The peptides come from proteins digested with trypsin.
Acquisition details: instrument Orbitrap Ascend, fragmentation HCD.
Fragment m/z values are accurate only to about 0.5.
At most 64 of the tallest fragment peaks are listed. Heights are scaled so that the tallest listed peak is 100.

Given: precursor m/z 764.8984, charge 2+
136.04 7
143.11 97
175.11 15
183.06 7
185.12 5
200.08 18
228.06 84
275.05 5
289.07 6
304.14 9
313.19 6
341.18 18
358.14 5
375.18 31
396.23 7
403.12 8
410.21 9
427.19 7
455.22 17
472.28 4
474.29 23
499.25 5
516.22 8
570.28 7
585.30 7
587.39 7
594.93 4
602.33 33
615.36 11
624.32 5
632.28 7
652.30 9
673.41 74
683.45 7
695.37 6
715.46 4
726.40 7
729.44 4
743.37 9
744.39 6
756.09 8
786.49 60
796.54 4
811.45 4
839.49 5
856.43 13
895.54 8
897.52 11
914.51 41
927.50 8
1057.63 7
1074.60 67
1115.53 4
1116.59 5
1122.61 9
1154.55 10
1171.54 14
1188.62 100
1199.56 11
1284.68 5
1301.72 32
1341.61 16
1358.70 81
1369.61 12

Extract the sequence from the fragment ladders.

The precursor is at m/z 764.8984, its charge is 2+, and its neutral mass is 1527.782 Da.

y series, C-terminal residue first, counted from water plus a proton (19.018):
y1 175.11: +156.09 = R
y2 304.14: +129.03 = E
y3 375.18: +71.04 = A
y4 474.29: +99.11 = V
y5 602.33: +128.04 = K/Q
y6 673.41: +71.08 = A
y7 786.49: +113.08 = L/I
y8 914.51: +128.02 = K/Q
y9 1074.60: +160.09 = C(+57.02)
y10 1188.62: +114.02 = N
y11 1301.72: +113.10 = L/I
y12 1358.70: +56.98 = G
Gap between the last y ion and the whole peptide (MH+): 170.09 = L/I with the terminal +57.02

We read the b series from the N-terminus, starting from a proton (1.007):
b2 228.06: +227.05 = a gap consistent with A + R, or K/Q + V, or L/I + N
b3 341.18: +113.12 = L/I
b4 455.22: +114.04 = N
b5 615.36: +160.14 = C(+57.02)
b6 743.37: +128.01 = K/Q
b7 856.43: +113.06 = L/I
b8 927.50: +71.07 = A
b10 1154.55: +227.05 = a gap consistent with A + R, or K/Q + V, or L/I + N
From the final b ion to the whole peptide (MH+ minus water): 356.23 = a gap, left open

Matched to (cam)-IGLNC(cam)QLAQVAER, 1527.783 Da calc. Telling L from I or K from Q takes more than these masses.

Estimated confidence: fairly confident
Explained peaks: a1 (143.11) | y1 (175.11) | a2 (200.08) | b2 (228.06) | y2 (304.14) | a3 (313.19) | b3 (341.18) | y3-NH3 (358.14) | y3 (375.18) | a4 (427.19) | b4 (455.22) | y4 (474.29) | y5-NH3 (585.30) | a5 (587.39) | y10 2+ (594.93) | y5 (602.33) | b5 (615.36) | y6 (673.41) | a6 (715.46) | b6-NH3 (726.40) | b6 (743.37) | precursor-H2O 2+ (756.09) | y7 (786.49) | b7-NH3 (839.49) | b7 (856.43) | y8-NH3 (897.52) | y8 (914.51) | b8 (927.50) | y9-NH3 (1057.63) | y9 (1074.60) | b10 (1154.55) | y10-NH3 (1171.54) | y10 (1188.62) | y11-NH3 (1284.68) | y11 (1301.72) | y12-NH3 (1341.61) | y12 (1358.70)